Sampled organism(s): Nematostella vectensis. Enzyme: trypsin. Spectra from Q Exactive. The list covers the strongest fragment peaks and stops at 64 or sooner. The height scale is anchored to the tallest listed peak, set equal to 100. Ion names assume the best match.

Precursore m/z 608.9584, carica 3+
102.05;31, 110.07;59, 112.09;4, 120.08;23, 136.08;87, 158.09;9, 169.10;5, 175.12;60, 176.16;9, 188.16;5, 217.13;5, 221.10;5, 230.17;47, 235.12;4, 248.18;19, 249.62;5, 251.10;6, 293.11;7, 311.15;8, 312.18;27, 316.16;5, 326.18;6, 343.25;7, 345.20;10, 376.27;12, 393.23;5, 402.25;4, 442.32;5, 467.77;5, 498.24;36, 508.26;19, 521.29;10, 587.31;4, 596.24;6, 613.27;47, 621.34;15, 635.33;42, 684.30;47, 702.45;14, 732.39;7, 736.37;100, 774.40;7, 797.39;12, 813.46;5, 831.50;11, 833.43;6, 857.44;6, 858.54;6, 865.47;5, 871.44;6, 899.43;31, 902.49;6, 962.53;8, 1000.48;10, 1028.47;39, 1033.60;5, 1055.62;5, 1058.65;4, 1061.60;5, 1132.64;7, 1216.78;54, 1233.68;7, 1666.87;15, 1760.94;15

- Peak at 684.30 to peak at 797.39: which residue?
  The gap comes to 113.09. The residue that fits is leucine or isoleucine (L/I), residue mass 113.08.

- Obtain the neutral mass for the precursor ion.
  Mass (neutral) 1823.853 Da, computed as (m/z − 1.00728) × 3.

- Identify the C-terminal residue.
  Arginine, written R.

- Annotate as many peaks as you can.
  736.37 (b4); 136.08 (immonium Y); 175.12 (y1); 110.07 (immonium H); 684.30 (y6); 230.17 (whole tag); 613.27 (y5); 1028.47 (b6); 498.24 (y4); 102.05 (immonium E); 899.43 (b5); 312.18 (y2); 508.26 (b2); 621.34 (b3); 797.39 (y7); 1000.48 (a6); 345.20 (b1); 158.09 (y1-NH3); 293.11 (internal YE); 871.44 (a5); 596.24 (y5-NH3); 249.62 (y4 2+); 112.09 (immonium R-NH3)

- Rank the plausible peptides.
  (tmt)-DYLDYEIAN(deam)GEHR
Match probability: 99%

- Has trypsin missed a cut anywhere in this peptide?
  No site was missed.

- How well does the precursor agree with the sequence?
  Calc. m/z 608.9582, error +0.3 ppm.

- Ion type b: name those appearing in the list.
  b1, b2, b3, b4, b5 and b6.